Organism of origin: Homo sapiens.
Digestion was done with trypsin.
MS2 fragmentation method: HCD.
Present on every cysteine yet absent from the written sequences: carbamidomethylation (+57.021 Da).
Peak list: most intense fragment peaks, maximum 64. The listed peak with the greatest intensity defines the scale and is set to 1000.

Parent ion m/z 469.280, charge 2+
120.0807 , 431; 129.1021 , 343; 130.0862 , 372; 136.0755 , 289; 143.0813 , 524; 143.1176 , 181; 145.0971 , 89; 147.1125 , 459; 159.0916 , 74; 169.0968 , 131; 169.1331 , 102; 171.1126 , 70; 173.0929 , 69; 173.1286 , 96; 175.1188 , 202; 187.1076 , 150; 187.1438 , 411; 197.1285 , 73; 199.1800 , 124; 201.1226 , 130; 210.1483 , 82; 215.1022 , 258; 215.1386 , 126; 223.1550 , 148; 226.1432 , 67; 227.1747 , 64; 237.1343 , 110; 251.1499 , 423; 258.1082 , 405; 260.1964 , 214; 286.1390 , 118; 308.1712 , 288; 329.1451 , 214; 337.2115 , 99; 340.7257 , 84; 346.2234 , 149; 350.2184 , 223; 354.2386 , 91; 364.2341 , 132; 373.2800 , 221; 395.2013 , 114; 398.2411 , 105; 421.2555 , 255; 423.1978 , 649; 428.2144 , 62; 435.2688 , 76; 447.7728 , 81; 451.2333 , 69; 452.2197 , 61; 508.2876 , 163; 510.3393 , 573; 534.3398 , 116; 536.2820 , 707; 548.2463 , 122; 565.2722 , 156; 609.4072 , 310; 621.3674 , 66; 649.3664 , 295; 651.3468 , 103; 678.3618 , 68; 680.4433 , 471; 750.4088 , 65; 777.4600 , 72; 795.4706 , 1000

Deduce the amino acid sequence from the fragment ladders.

Converting the precursor at m/z 469.280 (2+) to neutral mass gives 936.545 Da.

Start at 19.018 (water plus a proton) and follow the y series from the C-terminus:
y1 147.1125: +128.0947 = K
y2 260.1964: +113.0839 = L/I
y3 373.2800: +113.0836 = L/I
y4 510.3393: +137.0593 = H
y5 609.4072: +99.0679 = V
y6 680.4433: +71.0361 = A
y7 795.4706: +115.0273 = D
Going from the last y ion to the whole peptide (MH+): 142.08 = a mass that would fit A + A

b series, N-terminal residue first, counted from a proton (1.007):
b 143.0813: +142.0740 = a mass that would fit A + A
b 258.1082: +115.0269 = D
b 329.1451: +71.0369 = A
b 428.2144: +99.0693 = V
b 565.2722: +137.0578 = H
b 678.3618: +113.0896 = L/I
Taking water and the last b ion from MH+ leaves 241.18 = possibly K + L/I (order not shown)

These singly charged ions give only part of the sequence: {142.0740}DAVHLLK. I and L are not distinguished.

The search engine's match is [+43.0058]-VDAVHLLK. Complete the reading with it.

142.0740 Da is [+43.0058]-V, whose residues add up to 142.074.
Total: 936.539 Da calculated, 936.545 Da from the precursor.

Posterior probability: 0.90
Fragment ions: y1 +K (147.1125), y2 +L (260.1964), y3 +L (373.2800), y4 +H (510.3393), y5 +V (609.4072), y6 +A (680.4433), y6^2 (340.7257), y7 +D (795.4706), y7^2 (398.2411), b1 +[+43.0058]-V (143.0813), b2 +D (258.1082), b3 +A (329.1451), b4 +V (428.2144), b5 +H (565.2722), b6 +L (678.3618), y1-18 (129.1021), y1-17 (130.0862), y7-18 (777.4600), internal DAV (286.1390), internal AVH (308.1712), internal VHL (350.2184), internal HLL (364.2341), internal AVHL (421.2555), internal DAVH (423.1978)